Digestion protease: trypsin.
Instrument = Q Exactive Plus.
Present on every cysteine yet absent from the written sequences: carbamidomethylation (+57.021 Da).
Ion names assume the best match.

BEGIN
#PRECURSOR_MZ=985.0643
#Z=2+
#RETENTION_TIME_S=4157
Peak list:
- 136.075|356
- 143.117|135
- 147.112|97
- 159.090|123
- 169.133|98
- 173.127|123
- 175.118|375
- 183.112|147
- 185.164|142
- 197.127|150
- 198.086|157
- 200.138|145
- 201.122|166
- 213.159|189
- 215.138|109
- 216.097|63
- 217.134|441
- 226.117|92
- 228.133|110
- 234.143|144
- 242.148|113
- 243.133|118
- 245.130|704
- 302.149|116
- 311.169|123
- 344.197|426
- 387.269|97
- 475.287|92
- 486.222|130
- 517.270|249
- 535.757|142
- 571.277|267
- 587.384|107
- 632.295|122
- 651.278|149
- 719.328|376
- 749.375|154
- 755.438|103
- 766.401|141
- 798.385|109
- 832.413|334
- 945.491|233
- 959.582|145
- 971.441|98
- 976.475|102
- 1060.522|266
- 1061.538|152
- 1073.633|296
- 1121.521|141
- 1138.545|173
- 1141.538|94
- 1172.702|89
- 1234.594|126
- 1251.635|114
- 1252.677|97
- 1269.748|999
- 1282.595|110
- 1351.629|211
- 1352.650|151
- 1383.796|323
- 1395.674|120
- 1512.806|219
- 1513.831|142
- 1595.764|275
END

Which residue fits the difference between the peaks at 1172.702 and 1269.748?
Difference 97.046, in line with proline (P) (residue mass 97.053).

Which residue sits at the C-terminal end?
R = arginine.

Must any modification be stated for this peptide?
None to report.

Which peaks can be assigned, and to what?
175.118: y1 +R, 387.269: y3 +LV, 587.384: y5 +TV, 959.582: y9, 1073.633: y10 +N, 1172.702: y11 +V, 1269.748: y12 +P, 1383.796: y13 +N, 245.130: b2 +ML, 344.197: b3 +V, 217.134: a2, 311.169: internal NPV

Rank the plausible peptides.
#1 MLVIENPVNTTAVTVLVR, 0.99